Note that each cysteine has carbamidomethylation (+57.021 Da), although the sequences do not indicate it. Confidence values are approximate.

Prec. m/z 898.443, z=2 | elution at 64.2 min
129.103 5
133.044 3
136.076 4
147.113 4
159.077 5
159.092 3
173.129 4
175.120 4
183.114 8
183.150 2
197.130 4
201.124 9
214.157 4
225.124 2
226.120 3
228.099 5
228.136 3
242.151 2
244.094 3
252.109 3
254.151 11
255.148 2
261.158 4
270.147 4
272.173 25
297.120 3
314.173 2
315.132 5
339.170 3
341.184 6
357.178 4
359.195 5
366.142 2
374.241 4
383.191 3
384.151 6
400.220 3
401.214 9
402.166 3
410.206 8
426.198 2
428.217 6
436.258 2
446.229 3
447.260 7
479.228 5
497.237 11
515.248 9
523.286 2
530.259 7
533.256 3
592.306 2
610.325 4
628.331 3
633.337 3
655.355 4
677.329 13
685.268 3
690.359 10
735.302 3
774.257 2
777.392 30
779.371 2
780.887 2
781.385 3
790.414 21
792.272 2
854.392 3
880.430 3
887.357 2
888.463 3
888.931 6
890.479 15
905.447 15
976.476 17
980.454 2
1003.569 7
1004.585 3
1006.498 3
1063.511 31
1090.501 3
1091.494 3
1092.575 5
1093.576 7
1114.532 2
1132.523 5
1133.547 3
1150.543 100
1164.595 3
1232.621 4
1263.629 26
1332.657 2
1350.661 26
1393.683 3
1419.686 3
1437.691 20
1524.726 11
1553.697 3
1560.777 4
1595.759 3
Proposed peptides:
1) LSASSSISSADLFEEPR (0.99)
Modifications: none
Molecular formula: C76H122N20O30
Theoretical neutral mass: 1794.8636 Da
Bond coverage: 14 of 16
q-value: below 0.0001
Protein: ADP-ribosylation factor GTPase-activating protein 3 (ARFGAP3, Q9NP61)
Taxon: Homo sapiens
Neutral mass: 1794.871 Da
Explained peaks: 159.077 is int SA, 173.129 is a2, 175.120 is y1, 183.114 is b2-H2O, 201.124 is b2, 254.151 is b3-H2O, 255.148 is y2-NH3, 272.173 is y2, 341.184 is b4-H2O, 359.195 is b4, 401.214 is y3, 428.217 is b5-H2O, 446.229 is b5, 515.248 is b6-H2O, 530.259 is y4, 533.256 is b6, 628.331 is b7-H2O, 677.329 is y5, 790.414 is y6, 905.447 is y7, 976.476 is y8, 1063.511 is y9, 1132.523 is y10-H2O, 1150.543 is y10, 1263.629 is y11, 1332.657 is y12-H2O, 1350.661 is y12, 1419.686 is y13-H2O, 1437.691 is y13, 1524.726 is b15, 1595.759 is y15

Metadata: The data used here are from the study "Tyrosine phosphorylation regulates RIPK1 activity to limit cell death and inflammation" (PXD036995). Sample from Homo sapiens. Experimental condition: strain: HEK293T; material: cells; genotype: overexpression of Flag-tagged human RIPK1; treatment: anti-Flag pull-down of Flag-RIPK1; extract: anti-Flag immunoprecipitate, in-gel tryptic digest. Peptides were generated by digestion with trypsin. How were the spectra acquired? On Orbitrap Fusion, using HCD.